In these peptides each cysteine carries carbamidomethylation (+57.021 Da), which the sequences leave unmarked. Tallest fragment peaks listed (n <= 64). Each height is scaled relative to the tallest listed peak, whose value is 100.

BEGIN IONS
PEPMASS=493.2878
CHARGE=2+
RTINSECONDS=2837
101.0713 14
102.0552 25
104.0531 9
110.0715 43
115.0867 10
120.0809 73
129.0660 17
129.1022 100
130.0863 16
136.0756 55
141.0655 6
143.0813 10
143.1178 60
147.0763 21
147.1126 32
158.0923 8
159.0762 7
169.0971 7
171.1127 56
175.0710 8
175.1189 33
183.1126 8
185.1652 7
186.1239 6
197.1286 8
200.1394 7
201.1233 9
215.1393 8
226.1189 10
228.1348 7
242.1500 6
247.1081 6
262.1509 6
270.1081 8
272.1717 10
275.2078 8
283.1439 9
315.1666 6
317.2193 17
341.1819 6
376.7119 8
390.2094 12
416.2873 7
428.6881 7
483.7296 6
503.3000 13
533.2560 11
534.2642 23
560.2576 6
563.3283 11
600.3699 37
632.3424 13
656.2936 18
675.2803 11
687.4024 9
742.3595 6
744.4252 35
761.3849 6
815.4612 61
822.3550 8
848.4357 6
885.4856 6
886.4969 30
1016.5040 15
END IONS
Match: VAAGSPSVGIK
Certainty: firm
Other contenders: nothing close
Chemical formula: C43H76N12O14
Monoisotopic mass: 984.5604 Da
Bond coverage: 8 of 10
Precursor neutral mass: 984.561 Da
What each peak is: 147.1126 (y1), 317.2193 (y3), 416.2873 (y4), 600.3699 (y6), 687.4024 (y7), 744.4252 (y8), 815.4612 (y9), 886.4969 (y10), 171.1127 (b2), 242.1500 (b3), 129.1022 (y1-H2O), 130.0863 (y1-NH3), 143.1178 (a2), 341.1819 (internal PSVG)

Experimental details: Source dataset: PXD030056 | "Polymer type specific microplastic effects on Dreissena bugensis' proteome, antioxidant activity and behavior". Derived from Dreissena rostriformis bugensis. Sample details: material: digestive gland. The proteins underwent trypsin digestion. MS used: Q Exactive HF-X.